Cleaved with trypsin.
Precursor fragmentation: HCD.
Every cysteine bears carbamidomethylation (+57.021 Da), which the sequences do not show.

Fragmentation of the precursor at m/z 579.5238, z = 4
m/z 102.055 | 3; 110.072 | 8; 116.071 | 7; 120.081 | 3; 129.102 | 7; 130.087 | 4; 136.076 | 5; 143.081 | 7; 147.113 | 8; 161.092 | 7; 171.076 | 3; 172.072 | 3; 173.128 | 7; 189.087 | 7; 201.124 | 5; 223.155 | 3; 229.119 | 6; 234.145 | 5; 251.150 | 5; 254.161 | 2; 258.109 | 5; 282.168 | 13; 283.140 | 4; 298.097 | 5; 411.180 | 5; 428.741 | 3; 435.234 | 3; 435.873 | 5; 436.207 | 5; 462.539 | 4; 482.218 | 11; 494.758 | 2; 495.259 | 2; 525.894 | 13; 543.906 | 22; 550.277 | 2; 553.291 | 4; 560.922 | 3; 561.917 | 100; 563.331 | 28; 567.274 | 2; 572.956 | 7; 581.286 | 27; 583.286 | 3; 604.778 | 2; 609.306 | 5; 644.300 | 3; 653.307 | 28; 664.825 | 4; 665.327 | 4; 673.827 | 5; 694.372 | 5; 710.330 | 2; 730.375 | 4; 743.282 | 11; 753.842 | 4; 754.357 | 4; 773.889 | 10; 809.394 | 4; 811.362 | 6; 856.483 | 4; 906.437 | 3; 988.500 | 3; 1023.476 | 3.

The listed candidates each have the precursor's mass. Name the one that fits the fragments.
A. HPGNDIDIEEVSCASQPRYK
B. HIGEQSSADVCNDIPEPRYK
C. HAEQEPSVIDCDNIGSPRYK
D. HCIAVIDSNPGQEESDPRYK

D.

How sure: 99%
Identified fragments:
- 147.113: y1
- 563.331: y4
- 282.168: y4++
- 1023.476: y8
- 604.778: y10++
- 653.307: y11++
- 435.873: y11+++
- 710.330: y12++
- 753.842: y13++
- 811.362: y14++
- 298.097: b2
- 411.180: b3
- 482.218: b4
- 581.286: b5
- 694.372: b6
- 809.394: b7
- 129.102: y1-H2O
- 130.087: y1-NH3
- 644.300: y11-H2O++
- 553.291: a5
- 283.140: int. PGQ
- 102.055: imm E
- 110.072: imm H
- 136.076: imm Y
- 436.207: y11+++ isotope